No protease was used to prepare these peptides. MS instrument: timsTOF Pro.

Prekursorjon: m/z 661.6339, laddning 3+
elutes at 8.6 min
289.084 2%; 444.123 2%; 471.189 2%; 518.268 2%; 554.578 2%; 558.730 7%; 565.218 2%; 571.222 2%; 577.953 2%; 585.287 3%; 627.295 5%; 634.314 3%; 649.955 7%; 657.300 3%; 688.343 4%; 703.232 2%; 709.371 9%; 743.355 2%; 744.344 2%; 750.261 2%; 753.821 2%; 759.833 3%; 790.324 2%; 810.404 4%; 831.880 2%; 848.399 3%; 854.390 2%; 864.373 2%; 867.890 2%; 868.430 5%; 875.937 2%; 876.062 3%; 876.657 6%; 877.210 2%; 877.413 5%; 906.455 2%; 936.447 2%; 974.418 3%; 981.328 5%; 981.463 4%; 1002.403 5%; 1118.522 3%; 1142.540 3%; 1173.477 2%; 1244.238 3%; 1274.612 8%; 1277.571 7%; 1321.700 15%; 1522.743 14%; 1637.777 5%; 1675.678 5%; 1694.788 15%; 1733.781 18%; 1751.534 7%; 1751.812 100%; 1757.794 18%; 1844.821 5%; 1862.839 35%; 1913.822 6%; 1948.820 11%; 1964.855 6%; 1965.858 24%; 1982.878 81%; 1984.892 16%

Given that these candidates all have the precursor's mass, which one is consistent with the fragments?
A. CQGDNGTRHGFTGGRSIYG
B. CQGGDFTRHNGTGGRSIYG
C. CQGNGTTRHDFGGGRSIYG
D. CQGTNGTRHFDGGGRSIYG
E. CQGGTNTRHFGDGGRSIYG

B; CQGGDFTRHNGTGGRSIYG.

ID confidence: 99%
Assignments:
444.123,b5-NH3
558.730,b10^2+
627.295,y18^3+
634.314,y6-H2O
688.343,y13^2+
709.371,y7
810.404,y8
864.373,b17-NH3^2+
867.890,y17-NH3^2+
974.418,a9
981.463,y10
1002.403,b9
1118.522,y11
1173.477,b11
1274.612,y12
1522.743,y14
1637.777,y15
1694.788,y16
1733.781,y17-H2O
1751.812,y17
1862.839,y18-NH3
1982.878,prec